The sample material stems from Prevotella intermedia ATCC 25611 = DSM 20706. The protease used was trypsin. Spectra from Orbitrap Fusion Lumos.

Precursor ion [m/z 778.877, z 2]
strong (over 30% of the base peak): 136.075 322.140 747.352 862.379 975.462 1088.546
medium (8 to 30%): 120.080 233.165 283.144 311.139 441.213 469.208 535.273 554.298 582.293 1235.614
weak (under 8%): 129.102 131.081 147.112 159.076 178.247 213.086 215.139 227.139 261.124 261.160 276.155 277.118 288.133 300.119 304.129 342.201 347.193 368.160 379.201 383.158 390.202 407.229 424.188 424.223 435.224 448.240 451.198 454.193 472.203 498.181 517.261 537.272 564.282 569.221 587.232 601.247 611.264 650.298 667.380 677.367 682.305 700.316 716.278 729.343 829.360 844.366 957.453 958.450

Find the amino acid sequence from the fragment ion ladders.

The uncharged mass of the precursor at m/z 778.877 (2+) is 1555.739 Da.

In the y series, reading runs from the C-terminus and begins at water plus a proton (19.018):
y1 147.112: +128.094 = K
y2 276.155: +129.043 = E
y3 347.193: +71.038 = A
y4 448.240: +101.047 = T
y5 535.273: +87.033 = S
y6 650.298: +115.025 = D
y7 747.352: +97.054 = P
y8 862.379: +115.027 = D
y9 975.462: +113.083 = L/I
y10 1088.546: +113.084 = L/I
y11 1235.614: +147.068 = F
Delta mass, final y ion to intact peptide (MH+): 321.13 = a stretch that the mass alone does not identify

For the b series, read from the N-terminus and start from a proton (1.007):
b2 159.076: +158.069 = tentatively A + S, or G + T, order unknown
b3 322.140: +163.064 = Y
b4 469.208: +147.068 = F
b5 582.293: +113.085 = L/I

What the steps support is [158.069 Da]YFLLDPDSTAEK; they leave the rest open. Any L could be I.

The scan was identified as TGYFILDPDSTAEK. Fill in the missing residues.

TG weighs 158.069, for the gap of 158.069.
The peptide's calculated mass is 1555.741 Da.

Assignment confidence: 0.99
Fragment matches:
747.352 → y7
136.075 → Imm-Y
322.140 → b3
975.462 → y9
862.379 → y8
1088.546 → y10
469.208 → b4
1235.614 → y11
535.273 → y5
441.213 → a4
233.165 → internal-FI-CO
120.080 → Imm-F
311.139 → internal-YF
283.144 → internal-YF-CO
582.293 → b5
554.298 → a5
368.160 → internal-GYF
729.343 → y7-H2O
261.160 → internal-FI
448.240 → y4
601.247 → internal-PDSTAE
347.193 → y3
159.076 → b2
451.198 → b4-H2O
564.282 → b5-H2O
147.112 → y1
129.102 → y1-H2O
213.086 → internal-DP
650.298 → y6
304.129 → b3-H2O
472.203 → internal-PDSTA
300.119 → internal-PDS
844.366 → y8-H2O
424.223 → internal-YFI
517.261 → y5-H2O
276.155 → y2
342.201 → internal-ILD
958.450 → y9-H2O+i
677.367 → b6-H2O
957.453 → y9-H2O
131.081 → a2